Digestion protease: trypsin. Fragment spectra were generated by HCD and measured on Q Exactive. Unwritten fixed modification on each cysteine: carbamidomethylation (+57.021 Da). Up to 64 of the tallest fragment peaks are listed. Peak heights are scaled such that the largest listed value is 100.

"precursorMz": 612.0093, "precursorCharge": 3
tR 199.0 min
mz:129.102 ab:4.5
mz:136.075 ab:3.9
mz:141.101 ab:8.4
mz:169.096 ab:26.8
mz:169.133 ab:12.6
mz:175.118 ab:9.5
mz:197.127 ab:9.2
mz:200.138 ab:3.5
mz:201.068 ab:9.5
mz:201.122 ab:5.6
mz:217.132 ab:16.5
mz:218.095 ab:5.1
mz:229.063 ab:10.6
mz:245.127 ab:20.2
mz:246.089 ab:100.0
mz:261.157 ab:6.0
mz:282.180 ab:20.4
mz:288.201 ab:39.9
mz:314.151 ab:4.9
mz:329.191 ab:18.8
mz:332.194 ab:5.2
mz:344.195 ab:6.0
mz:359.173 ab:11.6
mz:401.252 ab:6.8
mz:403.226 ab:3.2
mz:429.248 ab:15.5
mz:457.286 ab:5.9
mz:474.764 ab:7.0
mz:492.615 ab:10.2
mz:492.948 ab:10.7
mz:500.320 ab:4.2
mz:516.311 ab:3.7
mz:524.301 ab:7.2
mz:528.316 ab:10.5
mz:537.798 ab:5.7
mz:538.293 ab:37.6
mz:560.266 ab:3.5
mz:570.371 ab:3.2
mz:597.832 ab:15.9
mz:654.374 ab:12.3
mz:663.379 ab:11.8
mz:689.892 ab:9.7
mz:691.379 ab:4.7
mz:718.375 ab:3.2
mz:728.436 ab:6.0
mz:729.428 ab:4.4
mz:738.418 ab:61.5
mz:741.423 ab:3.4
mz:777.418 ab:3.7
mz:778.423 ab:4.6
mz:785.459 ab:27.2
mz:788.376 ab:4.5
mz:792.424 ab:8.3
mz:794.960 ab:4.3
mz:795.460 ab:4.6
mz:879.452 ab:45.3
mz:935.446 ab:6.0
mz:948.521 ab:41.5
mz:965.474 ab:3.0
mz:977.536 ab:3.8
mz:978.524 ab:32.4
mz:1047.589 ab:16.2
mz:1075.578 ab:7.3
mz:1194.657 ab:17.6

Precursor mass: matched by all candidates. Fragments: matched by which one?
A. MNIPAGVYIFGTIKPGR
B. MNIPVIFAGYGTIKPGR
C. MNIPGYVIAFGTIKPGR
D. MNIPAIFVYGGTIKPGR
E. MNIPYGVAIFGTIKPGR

D - MNIPAIFVYGGTIKPGR.

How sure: probable, 90%
Identified fragments: 136.075: imm. Y, 141.101: PA-CO internal, 169.096: PA internal, 175.118: y1, 218.095: a2, 229.063: b2-NH3, 246.089: b2, 261.157: IF internal, 282.180: IPA internal, 329.191: y3, 332.194: AIF internal, 359.173: b3, 429.248: PAIF internal, 457.286: y4, 474.764: y9++, 492.615: y14+++, 492.948: y14+++ iso1, 524.301: y10++, 528.316: PAIFV internal, 570.371: y5, 597.832: y11++, 654.374: y12++, 689.892: y13++, 691.379: PAIFVY internal, 728.436: y7, 738.418: y14++, 785.459: y8, 794.960: y15++, 795.460: y15++ iso1, 948.521: y9, 1047.589: y10, 1194.657: y11